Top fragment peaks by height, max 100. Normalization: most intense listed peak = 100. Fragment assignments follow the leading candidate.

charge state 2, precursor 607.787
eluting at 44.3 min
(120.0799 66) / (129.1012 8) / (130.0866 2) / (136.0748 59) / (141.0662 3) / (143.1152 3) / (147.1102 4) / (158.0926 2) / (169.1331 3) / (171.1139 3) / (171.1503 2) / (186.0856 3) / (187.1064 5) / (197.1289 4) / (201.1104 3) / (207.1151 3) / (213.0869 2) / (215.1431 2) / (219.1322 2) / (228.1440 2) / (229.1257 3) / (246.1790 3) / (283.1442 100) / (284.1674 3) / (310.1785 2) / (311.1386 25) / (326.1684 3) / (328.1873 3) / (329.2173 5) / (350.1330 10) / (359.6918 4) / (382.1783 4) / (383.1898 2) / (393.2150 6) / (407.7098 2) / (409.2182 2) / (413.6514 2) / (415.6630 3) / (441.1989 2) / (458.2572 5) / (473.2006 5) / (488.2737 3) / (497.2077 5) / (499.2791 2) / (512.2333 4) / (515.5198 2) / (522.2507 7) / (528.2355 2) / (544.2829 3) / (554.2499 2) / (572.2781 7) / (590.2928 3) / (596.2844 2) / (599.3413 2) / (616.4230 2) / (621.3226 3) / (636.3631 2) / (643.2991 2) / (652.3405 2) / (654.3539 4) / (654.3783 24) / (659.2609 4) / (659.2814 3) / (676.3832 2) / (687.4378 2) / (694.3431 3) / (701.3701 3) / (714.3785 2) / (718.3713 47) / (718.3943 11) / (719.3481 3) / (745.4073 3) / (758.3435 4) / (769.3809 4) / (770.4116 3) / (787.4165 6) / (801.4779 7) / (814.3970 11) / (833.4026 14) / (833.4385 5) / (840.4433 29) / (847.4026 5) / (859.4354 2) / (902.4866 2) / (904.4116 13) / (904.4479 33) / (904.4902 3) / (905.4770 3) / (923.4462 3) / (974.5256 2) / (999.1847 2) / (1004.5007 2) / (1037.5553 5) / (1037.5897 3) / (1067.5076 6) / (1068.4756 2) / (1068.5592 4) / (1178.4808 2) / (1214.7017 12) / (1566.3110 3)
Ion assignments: 147.11: y1, 246.18: y2, 393.22: y3, 522.25: y4, 621.32: y5, 718.37: y6, 359.69: y6^2, 833.40: y7, 904.45: y8, 1067.51: y9, 311.14: b2, 382.18: b3, 497.21: b4, 1068.48: b9, 129.10: y1-18, 130.09: y1-17, 329.22: y3-64, 458.26: y4-64, 654.38: y6-64, 840.44: y8-64, 283.14: a2, 169.13: internal PV-28, 197.13: internal PV, 213.09: internal DP, 326.17: internal PVE, 350.13: internal YAD, 383.19: internal ADPV, 441.20: internal DPVE, 473.20: internal PVEM[+15.9949], 120.08: immonium F, 136.07: immonium Y
Shortlist:
* FYADPVEM[+15.9949]VK 99%
Molecular formula: C56H83N11O17S; Monoisotopic mass: 1213.5689 Da; Intensity explained: 67%; Bond coverage: 9 of 9; Source protein: Succinyl-CoA:3-ketoacid-coenzyme A transferase (G2HGY4); Residues: 42-51; Taxon: Pan troglodytes

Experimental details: Species listed for the study: Pan troglodytes and Pongo pygmaeus. The digest was prepared with trypsin. The mass spectrometer used for acquisition was Orbitrap Fusion.